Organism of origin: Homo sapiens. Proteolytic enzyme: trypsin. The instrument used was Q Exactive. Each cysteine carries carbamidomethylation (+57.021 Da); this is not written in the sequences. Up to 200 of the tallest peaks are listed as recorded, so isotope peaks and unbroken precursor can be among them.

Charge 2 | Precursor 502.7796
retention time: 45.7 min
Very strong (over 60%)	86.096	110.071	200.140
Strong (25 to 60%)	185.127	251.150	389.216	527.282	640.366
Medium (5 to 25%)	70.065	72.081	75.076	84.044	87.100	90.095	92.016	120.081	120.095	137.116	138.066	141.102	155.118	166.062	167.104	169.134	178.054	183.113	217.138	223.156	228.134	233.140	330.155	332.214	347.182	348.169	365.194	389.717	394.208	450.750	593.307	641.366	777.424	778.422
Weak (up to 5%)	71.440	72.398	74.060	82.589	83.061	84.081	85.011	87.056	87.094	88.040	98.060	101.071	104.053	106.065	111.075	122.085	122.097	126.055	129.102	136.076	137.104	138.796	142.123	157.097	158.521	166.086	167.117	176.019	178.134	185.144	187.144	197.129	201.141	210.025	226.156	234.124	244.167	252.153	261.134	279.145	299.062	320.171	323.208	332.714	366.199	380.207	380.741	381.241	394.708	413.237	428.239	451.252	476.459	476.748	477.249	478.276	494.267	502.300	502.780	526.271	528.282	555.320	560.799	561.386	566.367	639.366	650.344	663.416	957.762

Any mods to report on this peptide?
Yes, it carries a heavy SILAC label on R8.

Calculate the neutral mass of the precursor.
The m/z less the proton mass (1.00728), all multiplied by 2, is 1003.545 Da.

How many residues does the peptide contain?
Peptide length = 8 residues.

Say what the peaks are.
immonium L/I 86.10; a1+ 87.06; immonium L/I 13C 87.10; immonium D 88.04; immonium H 110.07; immonium H 13C 111.08; y1-H2O+ 167.12; y1+ 185.13; a2+ 200.14; a2+ 13C 201.14; internal-IH-CO 223.16; b2+ 228.13; internal-IH 251.15; internal-IH 13C 252.15; b3-H2O+ 347.18; b3-NH3+ 348.17; b3+ 365.19; b3+ 13C 366.20; y6-H2O++ 380.21; y6++ 389.22; y6++ 13C 389.72; y3+ 413.24; b4+ 478.28; prec-NH3++ 494.27; prec++ 502.78; y4+ 527.28; y4+ 13C 528.28; y5+ 640.37; y5+ 13C 641.37; y6+ 777.42; y6+ 13C 778.42

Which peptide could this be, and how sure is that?
NIHLNLDR(+10.01) [confident, 98%]